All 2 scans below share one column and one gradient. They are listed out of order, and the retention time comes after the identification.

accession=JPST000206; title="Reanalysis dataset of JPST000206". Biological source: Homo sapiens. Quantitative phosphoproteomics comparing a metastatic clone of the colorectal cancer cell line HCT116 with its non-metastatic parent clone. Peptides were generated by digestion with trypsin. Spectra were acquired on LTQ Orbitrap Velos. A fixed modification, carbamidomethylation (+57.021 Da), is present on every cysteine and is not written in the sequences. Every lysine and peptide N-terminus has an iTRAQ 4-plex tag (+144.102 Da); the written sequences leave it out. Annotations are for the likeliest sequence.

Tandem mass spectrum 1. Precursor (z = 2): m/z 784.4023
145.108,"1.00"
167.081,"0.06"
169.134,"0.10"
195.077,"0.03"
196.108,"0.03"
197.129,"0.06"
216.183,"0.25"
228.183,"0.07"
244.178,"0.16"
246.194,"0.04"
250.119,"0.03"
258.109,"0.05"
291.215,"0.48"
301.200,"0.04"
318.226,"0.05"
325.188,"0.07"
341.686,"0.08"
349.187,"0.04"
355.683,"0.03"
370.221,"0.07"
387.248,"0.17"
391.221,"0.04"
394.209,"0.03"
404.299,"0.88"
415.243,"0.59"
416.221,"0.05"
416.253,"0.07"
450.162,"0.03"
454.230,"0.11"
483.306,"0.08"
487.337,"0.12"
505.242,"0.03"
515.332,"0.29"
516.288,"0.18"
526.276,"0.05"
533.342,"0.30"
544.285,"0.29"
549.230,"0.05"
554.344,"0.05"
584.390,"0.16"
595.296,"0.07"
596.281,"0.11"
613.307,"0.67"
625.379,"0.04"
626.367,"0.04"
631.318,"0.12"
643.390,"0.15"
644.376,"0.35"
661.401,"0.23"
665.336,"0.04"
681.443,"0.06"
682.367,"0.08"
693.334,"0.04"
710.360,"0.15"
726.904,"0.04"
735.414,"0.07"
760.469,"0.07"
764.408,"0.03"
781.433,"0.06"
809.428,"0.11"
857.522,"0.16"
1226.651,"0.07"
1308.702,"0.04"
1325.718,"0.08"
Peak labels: 145.108 tag ion, 169.134 int(PV-CO), 197.129 int(PV), 216.183 a1, 244.178 b1, 258.109 int(QE), 291.215 y1, 301.200 b2, 325.188 int(PVQ), 387.248 a3, 404.299 y2, 415.243 b3, 454.230 int(PVQE), 515.332 y3-H2O, 516.288 a4, 526.276 b4-H2O, 533.342 y3, 544.285 b4, 613.307 b5-H3PO4, 643.390 y4-H2O, 644.376 y4-NH3, 661.401 y4, 710.360 b6-H3PO4, 735.414 prec-H3PO4++, 760.469 y5, 809.428 b7-H3PO4, 857.522 y6, 1226.651 y10-H3PO4
Peptide matches: {"VGNES(ph)PVQELK": 0.99}
RT: 52.5 min

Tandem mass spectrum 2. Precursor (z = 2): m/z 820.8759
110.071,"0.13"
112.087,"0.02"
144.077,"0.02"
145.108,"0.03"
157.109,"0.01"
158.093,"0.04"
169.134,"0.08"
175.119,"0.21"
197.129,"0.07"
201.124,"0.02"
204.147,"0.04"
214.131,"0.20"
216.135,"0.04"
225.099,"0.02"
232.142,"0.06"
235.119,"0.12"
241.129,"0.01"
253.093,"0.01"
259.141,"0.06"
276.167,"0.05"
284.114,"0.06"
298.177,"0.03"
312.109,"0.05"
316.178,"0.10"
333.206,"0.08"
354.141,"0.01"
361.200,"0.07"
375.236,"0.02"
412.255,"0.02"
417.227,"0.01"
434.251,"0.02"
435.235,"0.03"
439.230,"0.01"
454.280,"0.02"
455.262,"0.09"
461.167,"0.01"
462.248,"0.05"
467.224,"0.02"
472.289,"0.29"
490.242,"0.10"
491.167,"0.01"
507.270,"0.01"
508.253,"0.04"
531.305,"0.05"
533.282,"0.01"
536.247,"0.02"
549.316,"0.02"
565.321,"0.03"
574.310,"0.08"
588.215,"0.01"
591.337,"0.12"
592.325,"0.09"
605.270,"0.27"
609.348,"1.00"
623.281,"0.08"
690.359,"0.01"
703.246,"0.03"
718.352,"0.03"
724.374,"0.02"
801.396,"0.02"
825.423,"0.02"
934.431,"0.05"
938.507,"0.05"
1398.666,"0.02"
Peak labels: 110.071 imm. H, 112.087 imm. R-NH3, 157.109 y1-H2O, 158.093 y1-NH3, 169.134 int(PV-CO), 175.119 y1, 197.129 int(PV), 201.124 int(VT), 225.099 int(DH-CO), 235.119 int(HP), 253.093 int(DH), 259.141 y2-NH3, 276.167 y2, 284.114 a1, 298.177 int(PVT), 312.109 b1, 354.141 int(TDH), 361.200 b2-H3PO4, 375.236 y3, 435.235 int(HPVT), 454.280 y4-H2O, 455.262 y4-NH3, 467.224 int(LTDH), 472.289 y4, 490.242 b3-H3PO4, 536.247 b8-H3PO4++, 588.215 b3, 591.337 y5-H2O, 592.325 y5-NH3, 605.270 b4-H3PO4, 609.348 y5, 703.246 b4, 718.352 b5-H3PO4, 724.374 y6, 825.423 y7, 934.431 b7-H3PO4, 938.507 y8
Peptide matches: {"S(ph)FEDLTDHPVTR": 0.99}
RT: 61.8 min